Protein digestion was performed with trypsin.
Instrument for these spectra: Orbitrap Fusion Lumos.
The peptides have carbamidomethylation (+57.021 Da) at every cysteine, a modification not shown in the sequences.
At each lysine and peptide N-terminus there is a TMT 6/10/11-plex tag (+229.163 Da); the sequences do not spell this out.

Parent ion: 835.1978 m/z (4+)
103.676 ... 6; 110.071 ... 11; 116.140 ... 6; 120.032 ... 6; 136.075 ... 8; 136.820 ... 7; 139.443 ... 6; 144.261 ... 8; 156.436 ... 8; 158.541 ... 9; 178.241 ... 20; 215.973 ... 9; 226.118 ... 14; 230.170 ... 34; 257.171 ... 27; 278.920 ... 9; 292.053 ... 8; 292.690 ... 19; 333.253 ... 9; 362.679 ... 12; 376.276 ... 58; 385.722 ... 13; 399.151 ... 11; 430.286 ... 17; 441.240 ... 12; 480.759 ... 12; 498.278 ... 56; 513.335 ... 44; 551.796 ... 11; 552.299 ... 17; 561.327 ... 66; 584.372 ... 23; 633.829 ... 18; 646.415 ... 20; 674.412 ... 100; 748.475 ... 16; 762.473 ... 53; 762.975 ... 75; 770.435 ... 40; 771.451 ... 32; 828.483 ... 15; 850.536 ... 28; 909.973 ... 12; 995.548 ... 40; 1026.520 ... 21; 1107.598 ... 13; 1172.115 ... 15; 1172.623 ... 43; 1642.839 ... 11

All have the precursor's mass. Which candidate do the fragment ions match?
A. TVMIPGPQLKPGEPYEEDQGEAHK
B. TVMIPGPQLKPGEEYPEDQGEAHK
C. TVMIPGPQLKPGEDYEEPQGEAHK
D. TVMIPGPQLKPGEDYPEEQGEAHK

The answer is C.

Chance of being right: 0.99
Peaks accounted for: 110.071 immonium H, 136.075 immonium Y, 226.118 internal PQ, 230.170 intact tag, 257.171 y2(2+), 292.690 y3(2+), 376.276 y1, 385.722 y5(2+), 399.151 internal PGED, 430.286 b2, 441.240 y6-17(2+), 498.278 y7(2+), 513.335 y2, 561.327 b3, 584.372 y3, 646.415 a4, 674.412 b4, 762.473 b10(2+), 762.975 b10(2+) 13C, 770.435 y5, 828.483 b6, 850.536 internal PGPQLK, 995.548 y7, 1107.598 b16(2+), 1172.115 b17(2+)